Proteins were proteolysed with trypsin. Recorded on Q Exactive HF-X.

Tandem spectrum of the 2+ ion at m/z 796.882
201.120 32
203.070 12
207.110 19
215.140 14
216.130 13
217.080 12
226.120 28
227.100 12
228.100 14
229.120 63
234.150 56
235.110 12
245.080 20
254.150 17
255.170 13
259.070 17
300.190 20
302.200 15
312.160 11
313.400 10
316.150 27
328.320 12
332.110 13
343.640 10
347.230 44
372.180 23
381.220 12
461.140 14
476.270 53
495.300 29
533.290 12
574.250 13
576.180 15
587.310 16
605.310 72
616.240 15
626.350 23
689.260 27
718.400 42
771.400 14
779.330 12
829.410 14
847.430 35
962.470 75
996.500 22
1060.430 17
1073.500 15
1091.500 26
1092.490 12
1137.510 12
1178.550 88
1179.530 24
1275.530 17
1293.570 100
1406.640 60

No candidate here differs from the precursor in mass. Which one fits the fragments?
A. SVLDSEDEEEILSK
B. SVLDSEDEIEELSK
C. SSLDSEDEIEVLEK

SVLDSEDEIEELSK, listed as B. Matched ions (b and y): 9 for A, 11 for B and 0 for C.

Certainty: 99%
Annotation:
216.130	y2-H2O
217.080	SE internal
300.190	b3
316.150	LDS internal
332.110	DSE internal
347.230	y3
476.270	y4
587.310	y5-H2O
605.310	y5
718.400	y6
847.430	y7
962.470	y8
1073.500	y9-H2O
1091.500	y9
1178.550	y10
1293.570	y11
1406.640	y12